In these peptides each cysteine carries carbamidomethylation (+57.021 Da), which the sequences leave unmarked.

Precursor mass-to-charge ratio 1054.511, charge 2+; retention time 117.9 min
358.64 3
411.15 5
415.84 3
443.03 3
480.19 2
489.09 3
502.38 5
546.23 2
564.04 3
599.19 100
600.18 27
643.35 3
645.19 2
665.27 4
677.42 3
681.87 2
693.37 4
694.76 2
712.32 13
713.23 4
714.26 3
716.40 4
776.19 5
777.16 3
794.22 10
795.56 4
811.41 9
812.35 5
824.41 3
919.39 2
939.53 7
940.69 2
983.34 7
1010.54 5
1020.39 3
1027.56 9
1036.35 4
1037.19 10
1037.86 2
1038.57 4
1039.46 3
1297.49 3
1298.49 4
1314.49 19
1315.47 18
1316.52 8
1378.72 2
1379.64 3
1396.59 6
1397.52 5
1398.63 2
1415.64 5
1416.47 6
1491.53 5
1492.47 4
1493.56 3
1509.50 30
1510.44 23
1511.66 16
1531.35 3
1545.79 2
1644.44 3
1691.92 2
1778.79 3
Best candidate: GFMEVETPM(+15.99)MQVIPGGAAAR
How sure: fair
Could also be: GFMEVETPMM(+15.99)QVIPGGAAAR [speculative]
The doubt is over which residue is modified.
Taxon: Escherichia coli
Peak annotations for the leading candidate: y6 (502.38); y7 +P (599.19); y8 +I (712.32); y9 +V (811.41); y10 +Q (939.53); y13 +PM(+15.99)M (1314.49); y14 +T (1415.64); b5 (564.04); b6 +E (693.37); b7 +T (794.22); b12 (1396.59); b13 +I (1509.50); b5-H2O (546.23); b7-H2O (776.19); b9-H2O (1020.39); b12-NH3 (1379.64); b13-H2O (1491.53); a6 (665.27); y7 13C (600.18); y8 13C (713.23); b7-H2O 13C (777.16); y9 13C (812.35); y10 13C (940.69); y13 13C (1315.47); y14 13C (1416.47); b13 13C (1510.44)

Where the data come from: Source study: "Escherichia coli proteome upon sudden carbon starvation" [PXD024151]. Source species: Escherichia coli. The sample: material: cells. Digest: trypsin. Peptides were fragmented with CID and the spectra were recorded on LTQ Orbitrap Elite. Fragments were measured at unit resolution, so match them within 0.5 m/z.